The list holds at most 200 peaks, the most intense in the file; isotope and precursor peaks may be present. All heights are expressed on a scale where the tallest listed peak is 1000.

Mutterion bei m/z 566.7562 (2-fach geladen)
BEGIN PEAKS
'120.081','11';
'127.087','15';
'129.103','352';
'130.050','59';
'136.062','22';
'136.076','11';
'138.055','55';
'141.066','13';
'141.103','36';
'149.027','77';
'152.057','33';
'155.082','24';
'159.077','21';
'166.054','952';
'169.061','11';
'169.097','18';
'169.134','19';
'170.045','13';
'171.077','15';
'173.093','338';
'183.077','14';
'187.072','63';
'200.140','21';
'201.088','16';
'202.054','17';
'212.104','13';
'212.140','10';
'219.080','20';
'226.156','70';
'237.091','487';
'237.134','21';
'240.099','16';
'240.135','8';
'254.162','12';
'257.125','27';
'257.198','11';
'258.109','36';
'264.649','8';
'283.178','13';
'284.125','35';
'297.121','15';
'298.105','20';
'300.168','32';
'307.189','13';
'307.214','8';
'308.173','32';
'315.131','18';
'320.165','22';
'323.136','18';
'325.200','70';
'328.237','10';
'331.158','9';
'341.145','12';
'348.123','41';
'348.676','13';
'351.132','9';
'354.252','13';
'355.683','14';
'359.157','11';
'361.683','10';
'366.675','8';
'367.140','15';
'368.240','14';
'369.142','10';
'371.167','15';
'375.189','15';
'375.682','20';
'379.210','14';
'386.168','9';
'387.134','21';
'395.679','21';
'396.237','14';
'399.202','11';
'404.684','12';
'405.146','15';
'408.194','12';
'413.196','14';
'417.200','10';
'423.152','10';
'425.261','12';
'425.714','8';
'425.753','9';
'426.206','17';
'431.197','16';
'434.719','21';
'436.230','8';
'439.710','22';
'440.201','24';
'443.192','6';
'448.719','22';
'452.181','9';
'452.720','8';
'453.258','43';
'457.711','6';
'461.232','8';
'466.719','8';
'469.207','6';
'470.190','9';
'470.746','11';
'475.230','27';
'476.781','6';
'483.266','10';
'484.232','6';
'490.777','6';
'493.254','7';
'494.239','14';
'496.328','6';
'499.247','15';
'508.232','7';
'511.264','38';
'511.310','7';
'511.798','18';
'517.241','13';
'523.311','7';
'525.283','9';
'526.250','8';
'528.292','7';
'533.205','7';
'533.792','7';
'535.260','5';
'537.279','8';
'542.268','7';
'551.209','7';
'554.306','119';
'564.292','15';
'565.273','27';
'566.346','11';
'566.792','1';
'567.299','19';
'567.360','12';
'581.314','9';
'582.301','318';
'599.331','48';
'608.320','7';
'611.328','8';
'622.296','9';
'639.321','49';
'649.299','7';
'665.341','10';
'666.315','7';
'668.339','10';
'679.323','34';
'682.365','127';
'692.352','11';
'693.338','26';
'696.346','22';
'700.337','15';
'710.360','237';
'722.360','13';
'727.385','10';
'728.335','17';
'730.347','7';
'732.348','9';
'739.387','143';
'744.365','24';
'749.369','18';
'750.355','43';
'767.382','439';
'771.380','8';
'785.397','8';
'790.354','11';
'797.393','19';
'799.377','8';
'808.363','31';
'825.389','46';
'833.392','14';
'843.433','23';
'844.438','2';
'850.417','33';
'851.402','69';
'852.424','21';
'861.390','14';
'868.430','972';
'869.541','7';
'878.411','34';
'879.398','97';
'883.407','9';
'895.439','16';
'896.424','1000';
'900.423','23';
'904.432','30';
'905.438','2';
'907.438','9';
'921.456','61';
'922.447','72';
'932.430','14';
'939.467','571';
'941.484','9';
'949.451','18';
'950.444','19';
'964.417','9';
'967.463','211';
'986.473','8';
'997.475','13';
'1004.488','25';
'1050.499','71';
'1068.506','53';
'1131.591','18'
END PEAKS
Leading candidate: APRAGEQGEAM(+15.99)
Estimated probability: 0.99
Alternative assignments: none
Molecular formula: C44H73N15O18S | Calculated monoisotopic mass: 1131.4979 Da | Mass error: -0.0 ppm | Bonds covered: 9 of 10 | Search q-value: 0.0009 | Taxon: Homo sapiens | Measured neutral mass: 1131.498 Da | Stretches of unproven order: A1-P2
Ion assignments: 141.103 (a2); 159.077 (GE-CO internal); 166.054 (y1); 169.061 (GE-H2O internal); 169.097 (b2); 173.093 (y2-CH4SO); 183.077 (EA-H2O internal); 187.072 (GE internal); 201.088 (EA internal); 219.080 (y2-H2O); 237.091 (y2); 240.099 (EQ-H2O internal); 254.162 (PR internal); 258.109 (EQ internal); 297.121 (GEQ-H2O internal); 307.189 (b3-H2O); 308.173 (b3-NH3); 315.131 (GEQ internal); 325.200 (b3); 348.123 (y3-H2O); 355.683 (b7++); 359.157 (y4-CH4SO); 368.240 (a4); 375.189 (b8-H2O++); 375.682 (b8-NH3++); 379.210 (b4-NH3); 386.168 (AGEQ internal); 396.237 (b4); 405.146 (y4-H2O); 423.152 (y4); 425.261 (a5); 436.230 (b5-NH3); 439.710 (b9-H2O++); 440.201 (b9-NH3++); 448.719 (b9++); 453.258 (b5); 475.230 (b10-H2O++); 484.232 (b10++); 511.264 (PRAGE internal); 533.205 (y5-H2O); 551.209 (y5); 554.306 (a6); 564.292 (b6-H2O); 582.301 (b6); 639.321 (PRAGEQ internal); 682.365 (a7); 692.352 (b7-H2O); 693.338 (b7-NH3); 710.360 (b7); 739.387 (a8); 749.369 (b8-H2O); 750.355 (b8-NH3); 767.382 (b8); 868.430 (a9); 878.411 (b9-H2O); 879.398 (b9-NH3); 896.424 (b9); 900.423 (y9-CH4SO); 939.467 (a10); 949.451 (b10-H2O); 950.444 (b10-NH3); 964.417 (y9); 967.463 (b10); 997.475 (y10-CH4SO)

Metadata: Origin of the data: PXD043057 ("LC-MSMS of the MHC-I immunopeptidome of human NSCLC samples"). The sample under study is from Homo sapiens. Experimental condition: material: lung tumor tissue; clinical group: non-small cell lung carcinoma; extract: MHC class I immunoprecipitation (W6/32), eluted peptides. The analysis was done without digesting the sample with a protease. The data come from orbitrap.